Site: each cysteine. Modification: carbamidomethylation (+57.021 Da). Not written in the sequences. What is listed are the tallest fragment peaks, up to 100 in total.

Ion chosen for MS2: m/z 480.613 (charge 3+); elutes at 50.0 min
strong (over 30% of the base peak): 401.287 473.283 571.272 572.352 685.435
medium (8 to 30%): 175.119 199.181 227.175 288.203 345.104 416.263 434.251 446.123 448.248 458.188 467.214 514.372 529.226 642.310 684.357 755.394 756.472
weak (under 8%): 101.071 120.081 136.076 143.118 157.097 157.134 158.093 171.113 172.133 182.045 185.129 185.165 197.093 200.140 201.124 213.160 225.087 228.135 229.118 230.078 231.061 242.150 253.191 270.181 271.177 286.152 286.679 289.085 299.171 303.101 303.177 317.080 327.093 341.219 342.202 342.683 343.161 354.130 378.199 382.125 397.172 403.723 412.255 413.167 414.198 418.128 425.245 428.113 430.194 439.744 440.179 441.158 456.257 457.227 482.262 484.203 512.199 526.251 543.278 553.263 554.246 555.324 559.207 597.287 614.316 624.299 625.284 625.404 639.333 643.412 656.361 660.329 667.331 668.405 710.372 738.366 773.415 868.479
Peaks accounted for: {"y1": 175.119, "y2": 303.177, "y3": 416.263, "y4": 473.283, "y5": 572.352, "y5^2": 286.679, "y6": 685.435, "y7": 756.472, "b2": 227.175, "b3": 342.202, "b4": 457.227, "b5": 571.272, "b6": 684.357, "b7": 755.394, "b8": 868.479, "y1-NH3": 158.093, "y2-NH3": 286.152, "y4-NH3": 456.257, "y5-NH3": 555.324, "y6-NH3": 668.405, "b5-H2O": 553.263, "b5-NH3": 554.246, "b6-NH3": 667.331, "b7-NH3": 738.366, "a2": 199.181, "a5": 543.278, "a6": 656.361, "internal GL-CO": 143.118, "internal VG": 157.097, "internal IA-CO": 157.134, "internal GL": 171.113, "internal IA": 185.129, "internal LV-CO": 185.165, "internal NI-CO": 200.140, "internal ID-CO": 201.124, "internal LV": 213.160, "internal NI": 228.135, "internal ID": 229.118, "internal DN": 230.078, "internal DD": 231.061, "internal LQ": 242.150, "internal LVG": 270.181, "internal NIA": 299.171, "internal ALVG": 341.219, "internal DNI": 343.161, "internal DDN": 345.104, "internal NIAL": 412.255, "internal DNIA": 414.198, "internal IDDN": 458.188, "imm(Q)": 101.071}
Peptide: IIDDNIALVGLQR (99%)
Chemical formula: C63H110N18O20 | Calculated monoisotopic mass: 1438.8144 Da | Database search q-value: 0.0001 | Taxon: Synechocystis sp. | Precursor neutral mass: 1438.817 Da

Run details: This sample is of Synechocystis sp. PCC 6803 substr. GT-I origin. Sample conditions: strain: PCC 6803 substrain GT-I; material: cells; medium: BG-11; setting: turbidostat photobioreactor, artificial day-night light regime, 7% CO2. enzyme=trypsin. For these measurements the instrument was Q Exactive HF and fragmentation was done by HCD.